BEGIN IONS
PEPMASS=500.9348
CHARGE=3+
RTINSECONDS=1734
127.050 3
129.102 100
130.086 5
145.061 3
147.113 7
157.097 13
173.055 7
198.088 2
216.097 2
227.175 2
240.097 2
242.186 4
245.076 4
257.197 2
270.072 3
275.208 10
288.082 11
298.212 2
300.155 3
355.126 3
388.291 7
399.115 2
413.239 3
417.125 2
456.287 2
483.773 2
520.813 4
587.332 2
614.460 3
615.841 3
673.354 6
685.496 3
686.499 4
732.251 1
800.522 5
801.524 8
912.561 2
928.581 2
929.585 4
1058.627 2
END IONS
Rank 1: GVN[Deamidated]GDEQDAILLKK
Chance of being right: 95%
Modifications: deamidation on N3
Chemical formula: C64H109N17O24
Mass error: -0.4 ppm
Share of listed intensity explained: 78%
Bond coverage: 8 of 13
Organism: Saccharomyces cerevisiae
Precursor neutral mass: 1499.783 Da
Marked peaks:
y1: 147.113
y2: 275.208
y3: 388.291
y5: 614.460
y6: 685.496
y7: 800.522
y8: 928.581
b2: 157.097
y1-NH3: 130.086
y2-H2O: 257.197
a2: 129.102
internal N[Deamidated]G-CO: 145.061
internal N[Deamidated]G: 173.055
internal IL: 227.175
internal LK: 242.186
internal DE: 245.076
internal N[Deamidated]GD: 288.082
internal AIL: 298.212
internal DAI: 300.155
internal DAIL: 413.239
internal N[Deamidated]GDE: 417.125

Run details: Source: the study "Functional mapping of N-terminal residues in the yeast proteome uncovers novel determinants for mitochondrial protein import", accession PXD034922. Species: Saccharomyces cerevisiae. Sample details: strain: BY4741; material: cells; genotype: ARD1-protein A tagged; treatment: bait Ard1p (NatA); extract: IgG affinity purification of translating ribosomes (sel-TRAP). Enzymatic digestion was performed using trypsin. Acquired on Q Exactive with HCD.